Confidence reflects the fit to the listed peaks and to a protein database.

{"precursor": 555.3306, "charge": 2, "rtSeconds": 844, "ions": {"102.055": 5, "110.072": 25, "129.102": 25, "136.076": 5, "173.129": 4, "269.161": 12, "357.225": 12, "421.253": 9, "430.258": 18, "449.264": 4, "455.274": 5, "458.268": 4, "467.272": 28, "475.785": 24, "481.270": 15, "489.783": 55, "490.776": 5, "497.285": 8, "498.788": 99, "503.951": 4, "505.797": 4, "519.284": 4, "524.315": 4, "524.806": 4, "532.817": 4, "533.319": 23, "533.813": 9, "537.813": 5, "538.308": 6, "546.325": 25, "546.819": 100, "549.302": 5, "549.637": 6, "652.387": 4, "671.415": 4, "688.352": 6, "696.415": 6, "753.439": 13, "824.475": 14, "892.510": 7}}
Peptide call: VTRTVRQHL, probability 99%
Modifications: none; Calculated mass: 1108.6465 Da; Mass error: +0.1 ppm; Cleavages seen: 6 of 8; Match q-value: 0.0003; Measured neutral mass: 1108.647 Da; Residues whose order the peaks leave open: V5-Q7
Fragment assignments: 110.07 is imm H, 173.13 is a2, 269.16 is y2, 357.23 is b3, 421.25 is b7²⁺, 455.27 is y7²⁺, 458.27 is b4, 481.27 is b8-NH3²⁺, 489.78 is b8²⁺, 497.29 is y8-NH3²⁺, 505.80 is y8²⁺, 546.33 is precursor-H2O²⁺, 546.82 is precursor-NH3²⁺, 652.39 is y5, 696.42 is b6-NH3, 753.44 is y6, 824.48 is b7-NH3, 892.51 is y7-NH3

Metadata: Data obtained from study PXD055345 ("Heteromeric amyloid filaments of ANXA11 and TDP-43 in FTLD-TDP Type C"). Species of origin: Homo sapiens. Sample details: material: prefrontal cortex, sarkosyl-insoluble filament extract; clinical group: FTLD-TDP type C; extract: sarkosyl-insoluble, chymotrypsin digest; fraction: 3. Proteolysis was carried out with chymotrypsin. The measurements used Q Exactive Plus as the mass spectrometer and HCD for fragmentation.